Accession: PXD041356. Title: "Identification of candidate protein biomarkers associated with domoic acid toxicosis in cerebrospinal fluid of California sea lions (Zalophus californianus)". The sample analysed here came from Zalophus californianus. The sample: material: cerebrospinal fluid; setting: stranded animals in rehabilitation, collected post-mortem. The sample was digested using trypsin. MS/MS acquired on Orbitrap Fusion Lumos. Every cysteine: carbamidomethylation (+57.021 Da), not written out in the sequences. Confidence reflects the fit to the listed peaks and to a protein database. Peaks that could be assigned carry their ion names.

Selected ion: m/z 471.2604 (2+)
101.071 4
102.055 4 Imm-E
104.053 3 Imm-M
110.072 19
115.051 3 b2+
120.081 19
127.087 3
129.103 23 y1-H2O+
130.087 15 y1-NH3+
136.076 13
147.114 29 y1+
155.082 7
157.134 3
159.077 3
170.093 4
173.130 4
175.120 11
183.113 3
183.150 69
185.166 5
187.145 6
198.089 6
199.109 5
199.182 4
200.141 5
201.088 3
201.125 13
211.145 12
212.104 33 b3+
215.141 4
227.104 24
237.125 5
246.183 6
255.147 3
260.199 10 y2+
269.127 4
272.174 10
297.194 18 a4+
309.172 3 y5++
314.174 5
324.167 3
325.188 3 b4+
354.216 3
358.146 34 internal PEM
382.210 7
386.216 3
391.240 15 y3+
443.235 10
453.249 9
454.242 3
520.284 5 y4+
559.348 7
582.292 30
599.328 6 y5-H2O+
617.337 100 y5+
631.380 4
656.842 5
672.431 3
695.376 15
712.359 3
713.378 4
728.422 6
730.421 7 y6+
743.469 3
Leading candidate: GGPIPEMLK
Confidence: almost certain
Mods: none
Theoretical neutral mass: 940.5052 Da
Mass error: +1.1 ppm
Bonds covered: 7 of 8
Protein match: Cathepsin D (CTSD, A0A6J2BXP3)
Location: 64-72
Protein's organism: Zalophus californianus
Measured neutral mass: 940.506 Da
Peptide ends: one end was not made by the enzyme